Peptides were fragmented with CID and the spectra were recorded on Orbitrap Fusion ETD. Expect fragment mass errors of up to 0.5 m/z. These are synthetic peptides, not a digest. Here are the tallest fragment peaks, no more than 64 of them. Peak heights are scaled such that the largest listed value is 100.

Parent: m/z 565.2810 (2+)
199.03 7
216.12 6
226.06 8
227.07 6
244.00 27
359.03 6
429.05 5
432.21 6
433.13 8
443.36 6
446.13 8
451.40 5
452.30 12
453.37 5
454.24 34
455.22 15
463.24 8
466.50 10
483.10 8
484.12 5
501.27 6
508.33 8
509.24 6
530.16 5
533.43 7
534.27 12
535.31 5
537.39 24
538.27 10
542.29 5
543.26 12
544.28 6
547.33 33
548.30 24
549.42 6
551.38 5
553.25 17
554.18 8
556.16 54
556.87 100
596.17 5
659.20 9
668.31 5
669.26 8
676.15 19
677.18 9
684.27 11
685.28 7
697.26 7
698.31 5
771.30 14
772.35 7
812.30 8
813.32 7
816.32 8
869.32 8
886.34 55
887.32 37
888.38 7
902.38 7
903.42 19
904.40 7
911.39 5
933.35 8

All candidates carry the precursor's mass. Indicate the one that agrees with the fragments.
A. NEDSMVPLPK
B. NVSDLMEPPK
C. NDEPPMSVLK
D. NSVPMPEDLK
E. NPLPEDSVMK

A (NEDSMVPLPK).

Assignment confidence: secure
Labelled peaks:
a2	216.12
y2-H2O or b2-H2O	226.06
b2 or y2	244.00
b3	359.03
b4-NH3	429.05
b4	446.13
y4	454.24
y5	553.25
p-H2O(2+)	556.16
b6-NH3	659.20
b6	676.15
b6 iso1	677.18
y6	684.27
y6 iso1	685.28
y7	771.30
y7 iso1	772.35
y8	886.34
y8 iso1	887.32